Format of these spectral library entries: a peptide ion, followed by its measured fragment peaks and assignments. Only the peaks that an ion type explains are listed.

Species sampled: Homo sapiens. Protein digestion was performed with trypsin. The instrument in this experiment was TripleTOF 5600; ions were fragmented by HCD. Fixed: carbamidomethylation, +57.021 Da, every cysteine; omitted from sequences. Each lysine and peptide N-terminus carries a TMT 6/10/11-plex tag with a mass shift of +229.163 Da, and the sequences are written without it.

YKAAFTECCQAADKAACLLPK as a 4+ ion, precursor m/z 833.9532
120.081, 7 "F immonium" | 133.043, 4 "C(cam) immonium" | 230.170, 100 "cleaved tag" | 365.237, 3 "a1" | 376.276, 16 "y1" | 393.234, 5 "b1" | 411.270, 5 "b3++" | 446.788, 8 "b4++" | 473.330, 33 "y2" | 520.323, 5 "b5++" |
570.847, 4 "b6++" | 586.414, 3 "y3" | 615.366, 3 "AADK internal" | 635.369, 4 "b7++" | 679.937, 3 "y8++" | 750.493, 5 "b2" | 795.398, 3 "b9++" | 892.569, 4 "b4"
Confidence: high, 99%